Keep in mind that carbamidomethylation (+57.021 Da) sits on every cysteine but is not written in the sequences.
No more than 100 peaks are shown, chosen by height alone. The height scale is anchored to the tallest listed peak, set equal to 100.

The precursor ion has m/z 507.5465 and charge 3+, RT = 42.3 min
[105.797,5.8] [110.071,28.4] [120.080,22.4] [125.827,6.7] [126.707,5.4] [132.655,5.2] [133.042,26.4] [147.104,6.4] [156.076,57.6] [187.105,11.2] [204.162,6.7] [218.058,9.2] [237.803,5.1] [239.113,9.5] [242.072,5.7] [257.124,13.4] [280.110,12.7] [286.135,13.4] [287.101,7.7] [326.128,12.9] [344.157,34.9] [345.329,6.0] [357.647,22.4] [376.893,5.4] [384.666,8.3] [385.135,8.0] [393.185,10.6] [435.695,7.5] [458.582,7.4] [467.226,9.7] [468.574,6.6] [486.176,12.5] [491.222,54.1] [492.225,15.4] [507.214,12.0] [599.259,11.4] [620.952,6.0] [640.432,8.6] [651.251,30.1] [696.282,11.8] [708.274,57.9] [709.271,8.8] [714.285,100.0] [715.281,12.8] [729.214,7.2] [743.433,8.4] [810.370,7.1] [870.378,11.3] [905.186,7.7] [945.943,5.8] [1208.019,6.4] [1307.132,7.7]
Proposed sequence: SCHTLDVGCFSTH
Estimated confidence: confident, 99%
PTMs: only the fixed ones
Calculated monoisotopic mass: 1519.6184 Da
Mass error: -0.5 ppm
Matched intensity: 71%
Source protein: Mucin-5B (MUC5B, Q9HC84)
Position in protein: 818-830
Neutral mass: 1519.618 Da
Order not shown by the fragments: S1-T4
What each peak is:
  110.071 immonium H
  120.080 immonium F
  133.042 immonium C(cam)
  156.076 y1
  218.058 int(GC)
  239.113 y2-18
  257.124 y2
  326.128 y5^2
  344.157 y3
  357.647 b6^2
  435.695 b8^2
  467.226 int(HTLD)
  486.176 b4
  491.222 y4
  492.225 y4+i
  599.259 b5
  651.251 y5
  696.282 b6-18
  708.274 y6
  709.271 y6+i
  714.285 b6
  870.378 b8

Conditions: Taxonomy: Homo sapiens. Fragmentation used: HCD.